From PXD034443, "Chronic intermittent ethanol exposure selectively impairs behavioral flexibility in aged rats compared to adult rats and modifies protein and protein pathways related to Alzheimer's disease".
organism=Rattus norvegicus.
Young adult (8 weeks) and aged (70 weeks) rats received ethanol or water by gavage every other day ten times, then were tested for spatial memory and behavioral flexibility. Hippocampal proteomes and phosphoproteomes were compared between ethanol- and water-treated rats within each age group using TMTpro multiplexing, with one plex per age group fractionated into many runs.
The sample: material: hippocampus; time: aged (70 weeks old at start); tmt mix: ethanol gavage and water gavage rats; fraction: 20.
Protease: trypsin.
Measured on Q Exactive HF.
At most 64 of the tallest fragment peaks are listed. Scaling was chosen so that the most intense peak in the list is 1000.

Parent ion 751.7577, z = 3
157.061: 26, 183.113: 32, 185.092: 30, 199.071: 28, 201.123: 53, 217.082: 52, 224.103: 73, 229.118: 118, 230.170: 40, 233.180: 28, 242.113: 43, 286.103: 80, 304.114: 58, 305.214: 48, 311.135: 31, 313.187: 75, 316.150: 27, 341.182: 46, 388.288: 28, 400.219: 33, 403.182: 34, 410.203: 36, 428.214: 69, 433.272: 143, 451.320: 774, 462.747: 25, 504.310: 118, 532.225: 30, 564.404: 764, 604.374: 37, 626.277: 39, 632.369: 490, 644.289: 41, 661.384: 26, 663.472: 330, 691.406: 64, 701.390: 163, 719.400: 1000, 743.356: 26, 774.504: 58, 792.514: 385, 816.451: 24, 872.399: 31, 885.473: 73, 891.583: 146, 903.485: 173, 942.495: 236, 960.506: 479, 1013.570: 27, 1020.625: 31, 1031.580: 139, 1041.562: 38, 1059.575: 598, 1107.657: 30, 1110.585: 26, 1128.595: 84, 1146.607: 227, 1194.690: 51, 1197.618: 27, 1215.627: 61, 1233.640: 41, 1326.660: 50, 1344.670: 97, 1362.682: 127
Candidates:
1. [+304.2071]-QAQSPSGVSSEVEVLK[+304.2071] | very strong
Mods: a TMTpro tag on the N-terminus and a TMTpro tag on K16
Chemical formula: C85[13C]14H167N21[15N]4O33
Calculated monoisotopic mass: 2252.2509 Da
Intensity explained: 92%
Backbone bonds with an ion: 15 of 15
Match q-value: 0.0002
Measured neutral mass: 2252.251 Da
Fragment matches:
  451.320 y1
  564.404 y2
  663.472 y3
  792.514 y4
  891.583 y5
  1020.625 y6
  1107.657 y7
  1194.690 y8
  433.272 b1
  504.310 b2
  632.369 b3
  719.400 b4
  816.451 b5
  903.485 b6
  960.506 b7
  1059.575 b8
  1146.607 b9
  1233.640 b10
  1362.682 b11
  774.504 y4-18
  701.390 b4-18
  885.473 b6-18
  942.495 b7-18
  1041.562 b8-18
  1128.595 b9-18
  1215.627 b10-18
  1344.670 b11-18
  604.374 a3
  691.406 a4
  1031.580 a8
  185.092 internal-SP
  199.071 internal-SE-18
  201.123 internal-EV-28
  217.082 internal-SE
  224.103 internal-PSG-18
  229.118 internal-EV
  242.113 internal-PSG
  286.103 internal-SSE-18
  304.114 internal-SSE
  316.150 internal-SEV
  341.182 internal-PSGV
  403.182 internal-VSSE
  428.214 internal-PSGVS
  305.214 tag ion